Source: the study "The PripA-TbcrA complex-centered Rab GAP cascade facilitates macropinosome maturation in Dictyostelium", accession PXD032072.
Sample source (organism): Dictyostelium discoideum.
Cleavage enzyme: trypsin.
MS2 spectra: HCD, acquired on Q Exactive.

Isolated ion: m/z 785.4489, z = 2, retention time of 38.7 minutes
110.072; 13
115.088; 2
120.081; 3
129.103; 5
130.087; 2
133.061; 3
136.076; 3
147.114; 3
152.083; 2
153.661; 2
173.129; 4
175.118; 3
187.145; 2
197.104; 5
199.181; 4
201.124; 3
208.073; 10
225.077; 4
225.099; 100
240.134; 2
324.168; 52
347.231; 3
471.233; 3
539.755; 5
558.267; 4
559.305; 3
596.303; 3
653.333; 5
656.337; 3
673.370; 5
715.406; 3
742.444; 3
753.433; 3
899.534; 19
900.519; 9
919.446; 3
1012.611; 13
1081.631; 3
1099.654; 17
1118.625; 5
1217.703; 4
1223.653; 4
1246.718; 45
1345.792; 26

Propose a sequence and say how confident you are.
SHVFSIIARPDSLK
ID confidence: high, 99%

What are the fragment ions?
immonium H (110.072); immonium F (120.081); y1-H2O (129.103); y1-NH3 (130.087); y1 (147.114); int. SI-CO (173.129); a2 (197.104); int. SI (201.124); b2 (225.099); b3 (324.168); y3 (347.231); b4 (471.233); b5 (558.267); y5 (559.305); b6-H2O (653.333); y6 (715.406); y8 (899.534); y9 (1012.611); y10-H2O (1081.631); y10 (1099.654); b11 (1223.653); y11 (1246.718); y12 (1345.792)